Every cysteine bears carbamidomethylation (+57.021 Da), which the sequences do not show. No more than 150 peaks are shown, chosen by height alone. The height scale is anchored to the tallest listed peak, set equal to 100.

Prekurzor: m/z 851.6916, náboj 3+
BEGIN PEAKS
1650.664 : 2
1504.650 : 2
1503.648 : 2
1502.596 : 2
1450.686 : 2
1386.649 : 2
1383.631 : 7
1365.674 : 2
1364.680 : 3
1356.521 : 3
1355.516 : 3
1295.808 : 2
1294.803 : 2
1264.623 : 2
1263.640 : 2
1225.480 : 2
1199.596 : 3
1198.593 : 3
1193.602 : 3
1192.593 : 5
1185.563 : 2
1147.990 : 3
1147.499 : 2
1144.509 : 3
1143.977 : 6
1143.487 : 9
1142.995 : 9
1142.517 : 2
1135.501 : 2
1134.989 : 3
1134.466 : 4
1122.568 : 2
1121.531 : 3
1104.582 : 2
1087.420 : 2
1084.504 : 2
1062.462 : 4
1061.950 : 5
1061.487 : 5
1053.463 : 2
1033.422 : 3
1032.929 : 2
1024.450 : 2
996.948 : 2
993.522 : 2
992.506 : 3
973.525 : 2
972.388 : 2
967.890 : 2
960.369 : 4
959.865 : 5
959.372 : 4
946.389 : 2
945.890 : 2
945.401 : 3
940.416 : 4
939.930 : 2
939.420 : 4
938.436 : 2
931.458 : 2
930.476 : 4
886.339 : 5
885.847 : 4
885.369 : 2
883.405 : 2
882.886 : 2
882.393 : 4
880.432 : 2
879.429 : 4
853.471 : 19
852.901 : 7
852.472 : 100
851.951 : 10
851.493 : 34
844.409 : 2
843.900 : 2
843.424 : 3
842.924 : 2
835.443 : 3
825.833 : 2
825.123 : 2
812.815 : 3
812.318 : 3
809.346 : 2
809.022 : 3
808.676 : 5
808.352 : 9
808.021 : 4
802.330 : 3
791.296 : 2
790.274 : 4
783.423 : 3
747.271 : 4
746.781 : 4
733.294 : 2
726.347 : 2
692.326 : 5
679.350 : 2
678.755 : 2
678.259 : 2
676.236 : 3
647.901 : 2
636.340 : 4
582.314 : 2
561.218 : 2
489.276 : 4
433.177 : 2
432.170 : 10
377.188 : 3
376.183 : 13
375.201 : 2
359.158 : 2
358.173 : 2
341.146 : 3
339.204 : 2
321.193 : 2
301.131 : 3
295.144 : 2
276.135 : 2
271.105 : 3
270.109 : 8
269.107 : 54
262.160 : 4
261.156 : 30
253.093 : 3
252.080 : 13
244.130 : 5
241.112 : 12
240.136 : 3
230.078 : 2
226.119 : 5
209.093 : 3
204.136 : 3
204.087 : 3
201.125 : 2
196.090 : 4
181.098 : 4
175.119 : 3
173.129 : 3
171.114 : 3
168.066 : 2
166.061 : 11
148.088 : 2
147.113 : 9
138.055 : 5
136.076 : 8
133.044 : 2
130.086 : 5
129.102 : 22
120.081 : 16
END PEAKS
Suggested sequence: MHYEDNPTDHDHMFFFLN(deam)NK
Confidence: strong
Runners-up: none
PTMs: deamidation on N18
Formula: C114H153N29O35S2
Calculated monoisotopic mass: 2552.0525 Da
Error: +0.2 ppm
Cleavages seen: 15 of 19
Residues the ladder does not order: M1-H2, P7-D9, H10-D11
Peak identities:
147.113 y1
261.156 y2
376.183 y3
489.276 y4
636.340 y5
930.476 y7
1198.593 y9
1450.686 y11
882.393 y14²⁺
939.420 y15²⁺
996.948 y16²⁺
1142.995 y18²⁺
269.107 b2
432.170 b3
561.218 b4
676.236 b5
790.274 b6
1355.516 b11
678.259 b11²⁺
746.781 b12²⁺
812.318 b13²⁺
885.847 b14²⁺
959.372 b15²⁺
129.102 y1-H2O
130.086 y1-NH3
244.130 y2-NH3
358.173 y3-H2O
359.158 y3-NH3
1134.466 y18-NH3²⁺
241.112 a2
230.078 internal DN
253.093 internal DH
295.144 internal FF
301.131 internal HY
120.081 immonium F
136.076 immonium Y
262.160 y2+i
270.109 b2+i
377.188 y3+i
433.177 b3+i
678.755 b11²⁺+i
812.815 b13²⁺+i
1143.487 y18²⁺+i
1199.596 y9+i
1356.521 b11+i

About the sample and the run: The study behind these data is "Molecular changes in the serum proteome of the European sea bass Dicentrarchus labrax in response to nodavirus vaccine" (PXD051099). The biological material was derived from Dicentrarchus labrax. The sample: material: blood serum. The enzyme used for digestion was trypsin. Instrument for these spectra: Orbitrap Exploris 480.